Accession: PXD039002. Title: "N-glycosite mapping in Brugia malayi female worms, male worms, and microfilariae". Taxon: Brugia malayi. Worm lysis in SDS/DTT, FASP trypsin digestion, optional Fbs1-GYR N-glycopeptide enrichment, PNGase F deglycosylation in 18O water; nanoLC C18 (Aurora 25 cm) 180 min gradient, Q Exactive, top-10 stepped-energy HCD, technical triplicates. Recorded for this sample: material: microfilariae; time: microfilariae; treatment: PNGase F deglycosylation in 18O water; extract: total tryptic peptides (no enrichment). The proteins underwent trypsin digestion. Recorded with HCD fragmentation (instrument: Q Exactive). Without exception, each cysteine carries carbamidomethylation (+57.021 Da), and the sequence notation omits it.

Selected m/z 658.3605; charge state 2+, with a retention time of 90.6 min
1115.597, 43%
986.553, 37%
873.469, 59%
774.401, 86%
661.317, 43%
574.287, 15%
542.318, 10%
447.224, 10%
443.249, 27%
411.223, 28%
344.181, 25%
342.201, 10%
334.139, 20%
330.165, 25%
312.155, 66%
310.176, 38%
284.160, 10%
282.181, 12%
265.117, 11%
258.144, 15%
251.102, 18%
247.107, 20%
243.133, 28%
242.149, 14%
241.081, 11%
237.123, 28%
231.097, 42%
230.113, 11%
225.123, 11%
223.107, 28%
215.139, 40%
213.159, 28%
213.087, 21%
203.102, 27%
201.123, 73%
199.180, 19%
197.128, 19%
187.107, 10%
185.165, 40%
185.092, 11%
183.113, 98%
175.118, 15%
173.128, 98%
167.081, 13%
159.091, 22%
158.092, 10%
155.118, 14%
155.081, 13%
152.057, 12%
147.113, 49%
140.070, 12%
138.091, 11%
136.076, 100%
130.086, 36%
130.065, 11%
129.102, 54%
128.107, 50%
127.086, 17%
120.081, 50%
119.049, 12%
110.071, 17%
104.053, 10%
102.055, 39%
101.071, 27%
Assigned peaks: Imm-E at 102.055, y1-H2O at 129.102, y1-NH3 at 130.086, Imm-Y at 136.076, y1 at 147.113, a2 at 173.128, b2-H2O at 183.113, int LV-CO at 185.165, b2 at 201.123, int TE-CO at 203.102, int TE-H2O at 213.087, int LV at 213.159, int EL-CO at 215.139, int SY-CO at 223.107, int EL-H2O at 225.123, int TE at 231.097, int YT-CO at 237.123, int EL at 243.133, int YT-H2O at 247.107, int SY at 251.102, int YT at 265.117, y2 at 310.176, b3-H2O at 312.155, b3 at 330.165, int ELV at 342.201, int TEL at 344.181, y3 at 411.223, b4 at 443.249, b5 at 542.318, y4 at 574.287, y5 at 661.317, y6 at 774.401, y7 at 873.469, y8 at 986.553, y9 at 1115.597
Leading candidate: VTELVLSYTYK
Confidence in the match: secure, 99%
Mods: none; Chemical formula: C62H98N12O19; Calculated monoisotopic mass: 1314.7071 Da; Intensity explained: 75%; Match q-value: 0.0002; Protein match: Fructose-bisphosphate aldolase (bma-aldo-1, A0A0H5S7G0); Neutral mass: 1314.706 Da; Residues whose order the peaks leave open: V1-T2